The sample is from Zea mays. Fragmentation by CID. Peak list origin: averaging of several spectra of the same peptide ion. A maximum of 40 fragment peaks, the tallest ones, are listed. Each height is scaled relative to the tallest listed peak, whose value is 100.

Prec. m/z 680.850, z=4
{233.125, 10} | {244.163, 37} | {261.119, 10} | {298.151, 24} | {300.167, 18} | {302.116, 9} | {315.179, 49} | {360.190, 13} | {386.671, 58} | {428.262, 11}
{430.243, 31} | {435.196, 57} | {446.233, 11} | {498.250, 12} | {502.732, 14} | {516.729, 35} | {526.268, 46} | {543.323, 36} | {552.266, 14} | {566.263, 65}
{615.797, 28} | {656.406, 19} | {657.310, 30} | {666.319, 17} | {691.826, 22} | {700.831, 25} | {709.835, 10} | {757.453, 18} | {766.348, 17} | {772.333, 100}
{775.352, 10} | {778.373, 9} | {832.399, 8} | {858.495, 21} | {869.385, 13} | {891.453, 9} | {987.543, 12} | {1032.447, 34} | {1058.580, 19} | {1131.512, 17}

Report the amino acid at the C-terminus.
Proline, written P.

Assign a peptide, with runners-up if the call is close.
RPASNMDPYVVTSMIAETTIIWKP
How sure: 99%

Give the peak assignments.
int. PY-CO: 233.13
y2: 244.16
int. PY: 261.12
int. IW: 300.17
int. WK: 315.18
int. PYV: 360.19
b7++: 386.67
int. IWK: 428.26
y3: 430.24
b8++: 435.20
b9++: 516.73
b5: 526.27
y4: 543.32
b10++: 566.26
b11++: 615.80
y5: 656.41
b6: 657.31
b12++: 666.32
b13-H2O++: 700.83
b13++: 709.84
y6: 757.45
b14-H2O++: 766.35
b7: 772.33
b14++: 775.35
y7: 858.50
b8: 869.39
y8: 987.54
b9: 1032.45
y9: 1058.58
b10: 1131.51

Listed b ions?
b5, b6, b7, b8, b9, b10, b11, b12, b13 and b14.

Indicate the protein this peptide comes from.
Glutamine synthetase root isozyme 3 (GLN4, P38561), residues 333 to 356.

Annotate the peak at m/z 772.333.
m/z 772.333 represents b7, namely the first 7 residues (RPASNMD), charge 1+.